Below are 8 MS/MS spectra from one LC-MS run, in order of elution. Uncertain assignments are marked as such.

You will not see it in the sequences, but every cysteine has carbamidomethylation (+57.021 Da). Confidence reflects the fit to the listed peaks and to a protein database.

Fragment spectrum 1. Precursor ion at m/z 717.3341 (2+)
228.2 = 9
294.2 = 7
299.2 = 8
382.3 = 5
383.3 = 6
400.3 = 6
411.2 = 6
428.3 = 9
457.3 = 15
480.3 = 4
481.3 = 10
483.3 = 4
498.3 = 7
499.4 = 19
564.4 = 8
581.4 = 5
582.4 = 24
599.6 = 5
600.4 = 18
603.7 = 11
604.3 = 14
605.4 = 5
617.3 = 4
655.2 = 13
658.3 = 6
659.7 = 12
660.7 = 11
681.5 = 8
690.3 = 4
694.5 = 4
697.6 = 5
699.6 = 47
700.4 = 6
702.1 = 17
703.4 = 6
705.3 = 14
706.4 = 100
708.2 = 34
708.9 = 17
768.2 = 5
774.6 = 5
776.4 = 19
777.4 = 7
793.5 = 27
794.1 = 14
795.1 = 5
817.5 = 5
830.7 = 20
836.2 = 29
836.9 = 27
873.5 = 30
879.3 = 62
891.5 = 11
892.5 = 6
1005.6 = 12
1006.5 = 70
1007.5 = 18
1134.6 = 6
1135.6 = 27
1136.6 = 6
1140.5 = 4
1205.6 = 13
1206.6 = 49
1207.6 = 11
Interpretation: LNAEN(deam)N(deam)ATFYFK, near certain, 99%
Calculated mass: 1432.6511 Da; Explained intensity: 36%
What each peak is:
228.2 = 9 (b2)
294.2 = 7 (y2)
299.2 = 8 (b3)
382.3 = 5 (unassigned)
383.3 = 6 (unassigned)
400.3 = 6 (a4)
411.2 = 6 (b4-NH3)
428.3 = 9 (b4)
457.3 = 15 (y3)
480.3 = 4 (unassigned)
481.3 = 10 (unassigned)
483.3 = 4 (unassigned)
498.3 = 7 (unassigned)
499.4 = 19 (unassigned)
564.4 = 8 (unassigned)
581.4 = 5 (unassigned)
582.4 = 24 (unassigned)
599.6 = 5 (unassigned)
600.4 = 18 (unassigned)
603.7 = 11 (unassigned)
604.3 = 14 (y4)
605.4 = 5 (y4 isotope)
617.3 = 4 (unassigned)
655.2 = 13 (unassigned)
658.3 = 6 (b6)
659.7 = 12 (unassigned)
660.7 = 11 (unassigned)
681.5 = 8 (unassigned)
690.3 = 4 (unassigned)
694.5 = 4 (unassigned)
697.6 = 5 (unassigned)
699.6 = 47 (unassigned)
700.4 = 6 (unassigned)
702.1 = 17 (unassigned)
703.4 = 6 (unassigned)
705.3 = 14 (y5)
706.4 = 100 (unassigned)
708.2 = 34 (parent-H2O(2+))
708.9 = 17 (unassigned)
768.2 = 5 (unassigned)
774.6 = 5 (unassigned)
776.4 = 19 (y6)
777.4 = 7 (y6 isotope)
793.5 = 27 (unassigned)
794.1 = 14 (unassigned)
795.1 = 5 (unassigned)
817.5 = 5 (unassigned)
830.7 = 20 (unassigned)
836.2 = 29 (unassigned)
836.9 = 27 (unassigned)
873.5 = 30 (unassigned)
879.3 = 62 (unassigned)
891.5 = 11 (y7)
892.5 = 6 (y7 isotope)
1005.6 = 12 (unassigned)
1006.5 = 70 (y8)
1007.5 = 18 (y8 isotope)
1134.6 = 6 (unassigned)
1135.6 = 27 (y9)
1136.6 = 6 (y9 isotope)
1140.5 = 4 (b10)
1205.6 = 13 (unassigned)
1206.6 = 49 (y10)
1207.6 = 11 (y10 isotope)

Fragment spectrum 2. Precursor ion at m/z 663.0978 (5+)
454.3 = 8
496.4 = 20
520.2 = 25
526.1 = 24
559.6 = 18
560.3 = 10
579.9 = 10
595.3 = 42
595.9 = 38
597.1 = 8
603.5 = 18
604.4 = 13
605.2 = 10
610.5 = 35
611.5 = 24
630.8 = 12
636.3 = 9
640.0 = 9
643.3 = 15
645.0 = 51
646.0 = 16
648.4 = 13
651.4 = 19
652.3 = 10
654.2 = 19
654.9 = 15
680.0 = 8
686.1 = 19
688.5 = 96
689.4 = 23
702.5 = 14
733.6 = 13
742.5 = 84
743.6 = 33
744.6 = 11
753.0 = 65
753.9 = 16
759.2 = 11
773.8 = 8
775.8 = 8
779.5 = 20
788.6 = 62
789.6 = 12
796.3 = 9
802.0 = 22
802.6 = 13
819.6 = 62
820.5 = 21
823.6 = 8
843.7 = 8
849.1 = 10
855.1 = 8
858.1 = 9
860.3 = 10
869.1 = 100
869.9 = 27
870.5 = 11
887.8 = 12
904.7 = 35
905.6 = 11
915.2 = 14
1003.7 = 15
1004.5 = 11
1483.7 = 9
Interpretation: TPEDTAEDTCHLIPGVAESVATCHFN(deam)HSSK, likely, 70%
What each peak is:
454.3 = 8 (unassigned)
496.4 = 20 (unassigned)
520.2 = 25 (unassigned)
526.1 = 24 (unassigned)
559.6 = 18 (unassigned)
560.3 = 10 (unassigned)
579.9 = 10 (unassigned)
595.3 = 42 (y10(2+))
595.9 = 38 (unassigned)
597.1 = 8 (unassigned)
603.5 = 18 (unassigned)
604.4 = 13 (unassigned)
605.2 = 10 (unassigned)
610.5 = 35 (y17(3+))
611.5 = 24 (unassigned)
630.8 = 12 (unassigned)
636.3 = 9 (unassigned)
640.0 = 9 (unassigned)
643.3 = 15 (unassigned)
645.0 = 51 (y11(2+))
646.0 = 16 (unassigned)
648.4 = 13 (unassigned)
651.4 = 19 (unassigned)
652.3 = 10 (unassigned)
654.2 = 19 (unassigned)
654.9 = 15 (unassigned)
680.0 = 8 (unassigned)
686.1 = 19 (b12(2+) or y19(3+))
688.5 = 96 (y12(2+))
689.4 = 23 (unassigned)
702.5 = 14 (unassigned)
733.6 = 13 (unassigned)
742.5 = 84 (b13(2+))
743.6 = 33 (unassigned)
744.6 = 11 (unassigned)
753.0 = 65 (y13(2+))
753.9 = 16 (unassigned)
759.2 = 11 (unassigned)
773.8 = 8 (unassigned)
775.8 = 8 (unassigned)
779.5 = 20 (unassigned)
788.6 = 62 (y14(2+))
789.6 = 12 (unassigned)
796.3 = 9 (unassigned)
802.0 = 22 (unassigned)
802.6 = 13 (unassigned)
819.6 = 62 (b15(2+))
820.5 = 21 (unassigned)
823.6 = 8 (unassigned)
843.7 = 8 (unassigned)
849.1 = 10 (unassigned)
855.1 = 8 (unassigned)
858.1 = 9 (unassigned)
860.3 = 10 (unassigned)
869.1 = 100 (b16(2+))
869.9 = 27 (unassigned)
870.5 = 11 (unassigned)
887.8 = 12 (unassigned)
904.7 = 35 (b17(2+))
905.6 = 11 (unassigned)
915.2 = 14 (y17(2+))
1003.7 = 15 (b19-H2O(2+))
1004.5 = 11 (unassigned)
1483.7 = 9 (b13)

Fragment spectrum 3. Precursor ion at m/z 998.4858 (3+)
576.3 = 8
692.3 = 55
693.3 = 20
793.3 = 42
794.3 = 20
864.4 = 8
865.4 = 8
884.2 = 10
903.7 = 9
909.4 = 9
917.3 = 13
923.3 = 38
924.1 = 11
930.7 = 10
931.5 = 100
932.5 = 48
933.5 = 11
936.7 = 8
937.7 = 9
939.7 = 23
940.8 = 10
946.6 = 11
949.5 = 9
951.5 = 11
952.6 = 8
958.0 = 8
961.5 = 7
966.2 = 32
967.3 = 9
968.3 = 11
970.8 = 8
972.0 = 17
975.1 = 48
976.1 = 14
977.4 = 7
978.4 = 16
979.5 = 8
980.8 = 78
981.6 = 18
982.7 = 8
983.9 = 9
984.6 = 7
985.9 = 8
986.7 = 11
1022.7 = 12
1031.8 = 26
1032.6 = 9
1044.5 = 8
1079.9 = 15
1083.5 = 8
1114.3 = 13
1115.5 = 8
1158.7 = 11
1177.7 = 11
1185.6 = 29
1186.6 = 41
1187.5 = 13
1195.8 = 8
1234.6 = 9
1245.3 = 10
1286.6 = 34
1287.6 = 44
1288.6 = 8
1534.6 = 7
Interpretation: LTISNPTSADTGPYVCEAALPGSAFEPAR via the M+1 peak, toss-up, 60%
What each peak is:
576.3 = 8 (unassigned)
692.3 = 55 (unassigned)
693.3 = 20 (unassigned)
793.3 = 42 (unassigned)
794.3 = 20 (unassigned)
864.4 = 8 (unassigned)
865.4 = 8 (unassigned)
884.2 = 10 (unassigned)
903.7 = 9 (unassigned)
909.4 = 9 (unassigned)
917.3 = 13 (unassigned)
923.3 = 38 (unassigned)
924.1 = 11 (unassigned)
930.7 = 10 (unassigned)
931.5 = 100 (y9)
932.5 = 48 (y9 isotope)
933.5 = 11 (unassigned)
936.7 = 8 (unassigned)
937.7 = 9 (unassigned)
939.7 = 23 (b18(2+))
940.8 = 10 (unassigned)
946.6 = 11 (y18(2+))
949.5 = 9 (unassigned)
951.5 = 11 (unassigned)
952.6 = 8 (unassigned)
958.0 = 8 (unassigned)
961.5 = 7 (unassigned)
966.2 = 32 (b19-H2O(2+))
967.3 = 9 (unassigned)
968.3 = 11 (unassigned)
970.8 = 8 (unassigned)
972.0 = 17 (unassigned)
975.1 = 48 (b19(2+))
976.1 = 14 (unassigned)
977.4 = 7 (unassigned)
978.4 = 16 (unassigned)
979.5 = 8 (unassigned)
980.8 = 78 (unassigned)
981.6 = 18 (unassigned)
982.7 = 8 (unassigned)
983.9 = 9 (unassigned)
984.6 = 7 (unassigned)
985.9 = 8 (unassigned)
986.7 = 11 (unassigned)
1022.7 = 12 (b20-H2O(2+))
1031.8 = 26 (b20(2+))
1032.6 = 9 (unassigned)
1044.5 = 8 (y10)
1079.9 = 15 (b21(2+))
1083.5 = 8 (b11-H2O)
1114.3 = 13 (unassigned)
1115.5 = 8 (unassigned)
1158.7 = 11 (b12)
1177.7 = 11 (unassigned)
1185.6 = 29 (unassigned)
1186.6 = 41 (y12)
1187.5 = 13 (y12 isotope)
1195.8 = 8 (unassigned)
1234.6 = 9 (unassigned)
1245.3 = 10 (unassigned)
1286.6 = 34 (unassigned)
1287.6 = 44 (unassigned)
1288.6 = 8 (unassigned)
1534.6 = 7 (unassigned)

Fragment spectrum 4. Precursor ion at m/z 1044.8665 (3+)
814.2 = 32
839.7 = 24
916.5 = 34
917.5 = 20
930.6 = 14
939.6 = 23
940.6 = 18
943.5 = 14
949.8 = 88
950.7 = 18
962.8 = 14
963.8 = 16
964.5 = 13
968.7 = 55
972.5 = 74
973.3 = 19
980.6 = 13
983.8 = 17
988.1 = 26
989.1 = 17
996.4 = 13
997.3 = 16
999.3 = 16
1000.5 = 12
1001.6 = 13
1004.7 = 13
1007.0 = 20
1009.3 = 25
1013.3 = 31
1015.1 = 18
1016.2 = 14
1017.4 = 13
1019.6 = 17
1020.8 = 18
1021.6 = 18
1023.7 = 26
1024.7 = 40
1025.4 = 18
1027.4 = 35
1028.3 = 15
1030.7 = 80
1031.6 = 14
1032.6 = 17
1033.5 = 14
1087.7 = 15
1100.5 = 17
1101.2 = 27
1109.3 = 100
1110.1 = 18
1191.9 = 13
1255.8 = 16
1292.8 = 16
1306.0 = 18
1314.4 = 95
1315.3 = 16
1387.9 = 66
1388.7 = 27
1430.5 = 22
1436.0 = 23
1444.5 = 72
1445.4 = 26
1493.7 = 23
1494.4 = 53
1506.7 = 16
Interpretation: (carb)-AQYTLMAQAVDRDTNRPLEPPSEFIVK, likely, 75%
What each peak is:
814.2 = 32 (y14(2+))
839.7 = 24 (unassigned)
916.5 = 34 (y8)
917.5 = 20 (y8 isotope)
930.6 = 14 (unassigned)
939.6 = 23 (b16(2+))
940.6 = 18 (unassigned)
943.5 = 14 (unassigned)
949.8 = 88 (y16(2+))
950.7 = 18 (unassigned)
962.8 = 14 (unassigned)
963.8 = 16 (unassigned)
964.5 = 13 (unassigned)
968.7 = 55 (unassigned)
972.5 = 74 (unassigned)
973.3 = 19 (unassigned)
980.6 = 13 (unassigned)
983.8 = 17 (unassigned)
988.1 = 26 (b17(2+))
989.1 = 17 (unassigned)
996.4 = 13 (unassigned)
997.3 = 16 (unassigned)
999.3 = 16 (unassigned)
1000.5 = 12 (unassigned)
1001.6 = 13 (unassigned)
1004.7 = 13 (unassigned)
1007.0 = 20 (y17(2+) or y26(3+))
1009.3 = 25 (unassigned)
1013.3 = 31 (unassigned)
1015.1 = 18 (unassigned)
1016.2 = 14 (unassigned)
1017.4 = 13 (unassigned)
1019.6 = 17 (unassigned)
1020.8 = 18 (unassigned)
1021.6 = 18 (unassigned)
1023.7 = 26 (unassigned)
1024.7 = 40 (unassigned)
1025.4 = 18 (unassigned)
1027.4 = 35 (unassigned)
1028.3 = 15 (unassigned)
1030.7 = 80 (unassigned)
1031.6 = 14 (unassigned)
1032.6 = 17 (unassigned)
1033.5 = 14 (unassigned)
1087.7 = 15 (unassigned)
1100.5 = 17 (unassigned)
1101.2 = 27 (unassigned)
1109.3 = 100 (b19(2+))
1110.1 = 18 (unassigned)
1191.9 = 13 (y21(2+))
1255.8 = 16 (y11)
1292.8 = 16 (unassigned)
1306.0 = 18 (unassigned)
1314.4 = 95 (b23(2+))
1315.3 = 16 (unassigned)
1387.9 = 66 (b24(2+))
1388.7 = 27 (unassigned)
1430.5 = 22 (unassigned)
1436.0 = 23 (unassigned)
1444.5 = 72 (b25(2+))
1445.4 = 26 (unassigned)
1493.7 = 23 (b26(2+))
1494.4 = 53 (unassigned)
1506.7 = 16 (b13)

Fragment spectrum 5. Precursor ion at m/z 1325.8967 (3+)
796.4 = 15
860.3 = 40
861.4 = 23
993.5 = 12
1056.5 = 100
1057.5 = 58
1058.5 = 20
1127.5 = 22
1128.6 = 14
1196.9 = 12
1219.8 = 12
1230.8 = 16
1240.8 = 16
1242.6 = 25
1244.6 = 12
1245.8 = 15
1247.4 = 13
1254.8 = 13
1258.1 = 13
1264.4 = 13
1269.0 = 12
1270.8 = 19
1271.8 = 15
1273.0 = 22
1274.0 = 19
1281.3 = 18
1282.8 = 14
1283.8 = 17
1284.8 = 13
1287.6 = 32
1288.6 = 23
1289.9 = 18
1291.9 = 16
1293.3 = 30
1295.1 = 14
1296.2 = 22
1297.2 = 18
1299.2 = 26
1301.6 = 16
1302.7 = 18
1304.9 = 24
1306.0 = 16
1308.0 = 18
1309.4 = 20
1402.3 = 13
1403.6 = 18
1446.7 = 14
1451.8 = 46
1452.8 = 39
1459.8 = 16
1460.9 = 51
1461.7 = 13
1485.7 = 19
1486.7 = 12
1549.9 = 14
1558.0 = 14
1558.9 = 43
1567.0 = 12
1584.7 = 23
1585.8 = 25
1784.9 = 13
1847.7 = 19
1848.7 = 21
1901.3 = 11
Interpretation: VSEDN(deam)ITESQHMLVAEIMVSDQ(deam)DDCAPVGCSM(ox)YAR, toss-up, 45%; else VSEDNITESQ(deam)HMLVAEIMVSDQ(deam)DDCAPVGCSM(ox)YAR, long shot, 15%; else VSEDN(deam)ITESQ(deam)HMLVAEIMVSDQDDCAPVGCSM(ox)YAR, long shot, 15%
What each peak is for the first candidate:
796.4 = 15 (unassigned)
860.3 = 40 (y7)
861.4 = 23 (y7 isotope)
993.5 = 12 (unassigned)
1056.5 = 100 (y9)
1057.5 = 58 (y9 isotope)
1058.5 = 20 (unassigned)
1127.5 = 22 (y10)
1128.6 = 14 (y10 isotope)
1196.9 = 12 (unassigned)
1219.8 = 12 (unassigned)
1230.8 = 16 (unassigned)
1240.8 = 16 (unassigned)
1242.6 = 25 (unassigned)
1244.6 = 12 (unassigned)
1245.8 = 15 (unassigned)
1247.4 = 13 (unassigned)
1254.8 = 13 (unassigned)
1258.1 = 13 (unassigned)
1264.4 = 13 (unassigned)
1269.0 = 12 (unassigned)
1270.8 = 19 (unassigned)
1271.8 = 15 (unassigned)
1273.0 = 22 (unassigned)
1274.0 = 19 (unassigned)
1281.3 = 18 (unassigned)
1282.8 = 14 (unassigned)
1283.8 = 17 (unassigned)
1284.8 = 13 (unassigned)
1287.6 = 32 (b23(2+) or y11)
1288.6 = 23 (unassigned)
1289.9 = 18 (unassigned)
1291.9 = 16 (unassigned)
1293.3 = 30 (y34(3+))
1295.1 = 14 (unassigned)
1296.2 = 22 (unassigned)
1297.2 = 18 (unassigned)
1299.2 = 26 (unassigned)
1301.6 = 16 (unassigned)
1302.7 = 18 (y23(2+))
1304.9 = 24 (unassigned)
1306.0 = 16 (unassigned)
1308.0 = 18 (unassigned)
1309.4 = 20 (unassigned)
1402.3 = 13 (unassigned)
1403.6 = 18 (unassigned)
1446.7 = 14 (unassigned)
1451.8 = 46 (b26-H2O(2+))
1452.8 = 39 (unassigned)
1459.8 = 16 (unassigned)
1460.9 = 51 (b26(2+))
1461.7 = 13 (unassigned)
1485.7 = 19 (b13)
1486.7 = 12 (b13 isotope)
1549.9 = 14 (unassigned)
1558.0 = 14 (unassigned)
1558.9 = 43 (b28(2+))
1567.0 = 12 (unassigned)
1584.7 = 23 (b14)
1585.8 = 25 (b14 isotope)
1784.9 = 13 (b16)
1847.7 = 19 (unassigned)
1848.7 = 21 (y16)
1901.3 = 11 (b34(2+))

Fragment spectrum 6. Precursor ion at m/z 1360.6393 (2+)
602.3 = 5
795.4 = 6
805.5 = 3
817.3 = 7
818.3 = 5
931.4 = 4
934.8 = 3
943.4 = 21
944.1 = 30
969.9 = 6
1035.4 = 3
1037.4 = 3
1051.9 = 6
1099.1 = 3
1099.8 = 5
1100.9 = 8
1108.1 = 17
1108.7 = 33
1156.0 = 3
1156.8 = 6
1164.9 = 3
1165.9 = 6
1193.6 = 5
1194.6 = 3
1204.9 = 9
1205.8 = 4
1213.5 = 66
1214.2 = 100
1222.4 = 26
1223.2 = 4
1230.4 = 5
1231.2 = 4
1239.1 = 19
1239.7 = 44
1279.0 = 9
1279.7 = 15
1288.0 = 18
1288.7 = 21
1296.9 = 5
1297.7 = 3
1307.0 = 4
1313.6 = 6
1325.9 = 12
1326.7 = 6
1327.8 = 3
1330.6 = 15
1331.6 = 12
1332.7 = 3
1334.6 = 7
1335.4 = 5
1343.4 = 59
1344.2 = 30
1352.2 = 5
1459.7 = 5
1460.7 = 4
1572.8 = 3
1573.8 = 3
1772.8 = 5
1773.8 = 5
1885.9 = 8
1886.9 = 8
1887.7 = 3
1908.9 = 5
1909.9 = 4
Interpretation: QDFN(deam)ITDISLLEHRLECGANDMK, near certain, 98%
Calculated mass: 2719.2582 Da; Explained intensity: 29%
What each peak is:
602.3 = 5 (b5-NH3)
795.4 = 6 (y7)
805.5 = 3 (unassigned)
817.3 = 7 (b7-H2O)
818.3 = 5 (unassigned)
931.4 = 4 (b8-NH3)
934.8 = 3 (unassigned)
943.4 = 21 (y16(2+))
944.1 = 30 (unassigned)
969.9 = 6 (unassigned)
1035.4 = 3 (b9)
1037.4 = 3 (y9)
1051.9 = 6 (unassigned)
1099.1 = 3 (unassigned)
1099.8 = 5 (unassigned)
1100.9 = 8 (unassigned)
1108.1 = 17 (y19(2+))
1108.7 = 33 (unassigned)
1156.0 = 3 (unassigned)
1156.8 = 6 (unassigned)
1164.9 = 3 (unassigned)
1165.9 = 6 (unassigned)
1193.6 = 5 (y10)
1194.6 = 3 (y10 isotope)
1204.9 = 9 (unassigned)
1205.8 = 4 (unassigned)
1213.5 = 66 (unassigned)
1214.2 = 100 (unassigned)
1222.4 = 26 (b21(2+))
1223.2 = 4 (unassigned)
1230.4 = 5 (unassigned)
1231.2 = 4 (unassigned)
1239.1 = 19 (y21(2+))
1239.7 = 44 (unassigned)
1279.0 = 9 (unassigned)
1279.7 = 15 (unassigned)
1288.0 = 18 (b22(2+) or y22-H2O(2+))
1288.7 = 21 (unassigned)
1296.9 = 5 (unassigned)
1297.7 = 3 (unassigned)
1307.0 = 4 (unassigned)
1313.6 = 6 (y11-NH3)
1325.9 = 12 (unassigned)
1326.7 = 6 (unassigned)
1327.8 = 3 (unassigned)
1330.6 = 15 (y11)
1331.6 = 12 (y11 isotope)
1332.7 = 3 (unassigned)
1334.6 = 7 (unassigned)
1335.4 = 5 (unassigned)
1343.4 = 59 (unassigned)
1344.2 = 30 (unassigned)
1352.2 = 5 (unassigned)
1459.7 = 5 (y12)
1460.7 = 4 (y12 isotope)
1572.8 = 3 (y13)
1573.8 = 3 (y13 isotope)
1772.8 = 5 (y15)
1773.8 = 5 (y15 isotope)
1885.9 = 8 (y16)
1886.9 = 8 (y16 isotope)
1887.7 = 3 (unassigned)
1908.9 = 5 (b16-NH3)
1909.9 = 4 (b16-NH3 isotope)

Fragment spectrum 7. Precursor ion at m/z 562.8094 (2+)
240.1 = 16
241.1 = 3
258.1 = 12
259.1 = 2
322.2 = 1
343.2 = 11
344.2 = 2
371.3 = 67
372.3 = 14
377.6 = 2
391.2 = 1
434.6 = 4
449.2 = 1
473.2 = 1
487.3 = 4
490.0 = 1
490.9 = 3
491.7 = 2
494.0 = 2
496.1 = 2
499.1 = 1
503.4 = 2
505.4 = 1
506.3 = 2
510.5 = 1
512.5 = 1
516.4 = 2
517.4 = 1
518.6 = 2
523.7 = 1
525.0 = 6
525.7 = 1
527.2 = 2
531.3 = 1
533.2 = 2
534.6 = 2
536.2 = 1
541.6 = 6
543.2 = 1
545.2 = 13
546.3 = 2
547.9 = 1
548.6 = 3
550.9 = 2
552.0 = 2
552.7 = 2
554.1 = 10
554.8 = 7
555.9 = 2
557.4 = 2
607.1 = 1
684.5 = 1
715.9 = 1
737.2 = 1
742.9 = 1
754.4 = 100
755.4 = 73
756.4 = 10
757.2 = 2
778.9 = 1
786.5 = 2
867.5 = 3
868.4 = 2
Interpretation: (carb)-TLIPSTFFR, very likely, 85%
Calculated mass: 1123.6026 Da; Explained intensity: 55%
What each peak is:
240.1 = 16 (b2-H2O)
241.1 = 3 (unassigned)
258.1 = 12 (b2)
259.1 = 2 (unassigned)
322.2 = 1 (unassigned)
343.2 = 11 (a3)
344.2 = 2 (unassigned)
371.3 = 67 (b3)
372.3 = 14 (b3 isotope)
377.6 = 2 (y6(2+))
391.2 = 1 (unassigned)
434.6 = 4 (unassigned)
449.2 = 1 (unassigned)
473.2 = 1 (unassigned)
487.3 = 4 (unassigned)
490.0 = 1 (unassigned)
490.9 = 3 (y8(2+))
491.7 = 2 (unassigned)
494.0 = 2 (unassigned)
496.1 = 2 (unassigned)
499.1 = 1 (unassigned)
503.4 = 2 (unassigned)
505.4 = 1 (unassigned)
506.3 = 2 (unassigned)
510.5 = 1 (unassigned)
512.5 = 1 (unassigned)
516.4 = 2 (unassigned)
517.4 = 1 (unassigned)
518.6 = 2 (unassigned)
523.7 = 1 (unassigned)
525.0 = 6 (unassigned)
525.7 = 1 (unassigned)
527.2 = 2 (unassigned)
531.3 = 1 (unassigned)
533.2 = 2 (unassigned)
534.6 = 2 (unassigned)
536.2 = 1 (unassigned)
541.6 = 6 (unassigned)
543.2 = 1 (unassigned)
545.2 = 13 (unassigned)
546.3 = 2 (unassigned)
547.9 = 1 (unassigned)
548.6 = 3 (unassigned)
550.9 = 2 (unassigned)
552.0 = 2 (unassigned)
552.7 = 2 (unassigned)
554.1 = 10 (parent-H2O(2+))
554.8 = 7 (unassigned)
555.9 = 2 (unassigned)
557.4 = 2 (unassigned)
607.1 = 1 (unassigned)
684.5 = 1 (unassigned)
715.9 = 1 (unassigned)
737.2 = 1 (unassigned)
742.9 = 1 (unassigned)
754.4 = 100 (y6)
755.4 = 73 (unassigned)
756.4 = 10 (unassigned)
757.2 = 2 (unassigned)
778.9 = 1 (unassigned)
786.5 = 2 (unassigned)
867.5 = 3 (y7)
868.4 = 2 (y7 isotope)

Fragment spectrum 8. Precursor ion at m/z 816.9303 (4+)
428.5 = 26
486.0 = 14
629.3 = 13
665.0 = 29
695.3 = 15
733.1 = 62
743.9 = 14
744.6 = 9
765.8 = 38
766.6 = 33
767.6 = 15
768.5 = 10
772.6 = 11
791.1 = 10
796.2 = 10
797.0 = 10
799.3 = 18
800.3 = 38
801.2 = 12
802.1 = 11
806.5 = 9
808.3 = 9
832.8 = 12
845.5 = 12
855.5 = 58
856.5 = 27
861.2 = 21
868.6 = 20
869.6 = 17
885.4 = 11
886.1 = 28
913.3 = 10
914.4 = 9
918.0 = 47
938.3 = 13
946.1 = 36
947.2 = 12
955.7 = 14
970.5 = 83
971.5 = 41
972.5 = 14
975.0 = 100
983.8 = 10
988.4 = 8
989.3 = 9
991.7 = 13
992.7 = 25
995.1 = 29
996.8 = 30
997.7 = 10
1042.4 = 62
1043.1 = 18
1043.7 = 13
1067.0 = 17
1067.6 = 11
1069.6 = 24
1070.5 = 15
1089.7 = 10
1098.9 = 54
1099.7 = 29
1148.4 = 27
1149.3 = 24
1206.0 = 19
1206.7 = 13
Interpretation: ALVLEQLTPALHSTN(deam)FSCVLVDPEQVVQR, toss-up, 50%; else ALVLEQ(deam)LTPALHSTNFSCVLVDPEQVVQR, long shot, 25%
What each peak is for the first candidate:
428.5 = 26 (unassigned)
486.0 = 14 (y8(2+))
629.3 = 13 (y5)
665.0 = 29 (unassigned)
695.3 = 15 (unassigned)
733.1 = 62 (unassigned)
743.9 = 14 (unassigned)
744.6 = 9 (unassigned)
765.8 = 38 (unassigned)
766.6 = 33 (unassigned)
767.6 = 15 (unassigned)
768.5 = 10 (unassigned)
772.6 = 11 (unassigned)
791.1 = 10 (unassigned)
796.2 = 10 (unassigned)
797.0 = 10 (unassigned)
799.3 = 18 (unassigned)
800.3 = 38 (unassigned)
801.2 = 12 (unassigned)
802.1 = 11 (unassigned)
806.5 = 9 (unassigned)
808.3 = 9 (unassigned)
832.8 = 12 (unassigned)
845.5 = 12 (unassigned)
855.5 = 58 (y7)
856.5 = 27 (y7 isotope)
861.2 = 21 (unassigned)
868.6 = 20 (b8)
869.6 = 17 (unassigned)
885.4 = 11 (unassigned)
886.1 = 28 (unassigned)
913.3 = 10 (unassigned)
914.4 = 9 (unassigned)
918.0 = 47 (unassigned)
938.3 = 13 (unassigned)
946.1 = 36 (unassigned)
947.2 = 12 (unassigned)
955.7 = 14 (unassigned)
970.5 = 83 (y8)
971.5 = 41 (y8 isotope)
972.5 = 14 (unassigned)
975.0 = 100 (unassigned)
983.8 = 10 (unassigned)
988.4 = 8 (unassigned)
989.3 = 9 (unassigned)
991.7 = 13 (unassigned)
992.7 = 25 (b18(2+))
995.1 = 29 (unassigned)
996.8 = 30 (unassigned)
997.7 = 10 (unassigned)
1042.4 = 62 (b19(2+))
1043.1 = 18 (unassigned)
1043.7 = 13 (unassigned)
1067.0 = 17 (unassigned)
1067.6 = 11 (unassigned)
1069.6 = 24 (y9)
1070.5 = 15 (y9 isotope)
1089.7 = 10 (unassigned)
1098.9 = 54 (b20(2+))
1099.7 = 29 (unassigned)
1148.4 = 27 (b21(2+))
1149.3 = 24 (unassigned)
1206.0 = 19 (b22(2+))
1206.7 = 13 (unassigned)

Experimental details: Sample organism: Homo sapiens. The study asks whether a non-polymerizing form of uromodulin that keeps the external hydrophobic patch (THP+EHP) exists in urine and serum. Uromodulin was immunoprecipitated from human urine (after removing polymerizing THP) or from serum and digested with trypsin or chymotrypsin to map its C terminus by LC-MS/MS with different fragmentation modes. Recorded for this sample: method: Orbitrap Fusion Lumos, trypsin digest, CID. Protein digestion was performed with trypsin. These are CID spectra. MS2 resolution: low (0.5 m/z tolerance).